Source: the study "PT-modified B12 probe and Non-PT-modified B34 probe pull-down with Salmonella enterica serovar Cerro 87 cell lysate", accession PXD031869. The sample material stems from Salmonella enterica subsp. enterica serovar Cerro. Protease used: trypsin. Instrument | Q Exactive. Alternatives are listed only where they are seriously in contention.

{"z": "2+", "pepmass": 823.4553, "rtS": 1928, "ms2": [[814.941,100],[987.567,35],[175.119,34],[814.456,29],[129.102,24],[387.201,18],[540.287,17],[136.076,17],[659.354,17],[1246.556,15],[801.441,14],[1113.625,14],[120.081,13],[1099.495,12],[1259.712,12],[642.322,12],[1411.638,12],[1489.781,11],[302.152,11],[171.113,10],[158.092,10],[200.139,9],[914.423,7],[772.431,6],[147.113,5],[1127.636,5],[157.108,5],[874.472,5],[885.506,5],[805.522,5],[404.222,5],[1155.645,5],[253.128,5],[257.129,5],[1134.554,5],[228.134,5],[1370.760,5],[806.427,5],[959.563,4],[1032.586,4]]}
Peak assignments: 175.119 [y1 +R], 404.222 [y3 +QT], 659.354 [y6 +PAS], 772.431 [y7 +L], 885.506 [y8 +I], 1032.586 [y9 +F], 1259.712 [y11 +NL], 1489.781 [y13 +TE], 387.201 [b3 +RTE], 874.472 [b7], 987.567 [b8 +L], 1155.645 [b10 +PA], 1370.760 [b12 +SQ], 157.108 [y1-H2O], 158.092 [y1-NH3], 642.322 [y6-NH3], 1127.636 [y10-H2O], 959.563 [a8], 814.456 [parent-H2O^2], 814.941 [parent-NH3^2], 200.139 [internal-NL-CO], 228.134 [internal-NL], 120.081 [imm. F]
Possible sequences:
1. RTENLFILPASQTR: 99%
Mods: none | Formula: C72H120N22O22 | Calculated mass: 1644.8948 Da | Bonds covered: 10 of 13 | Measured neutral mass: 1644.896 Da | Order taken from the database: T2-E3, N4-L5, P9-A10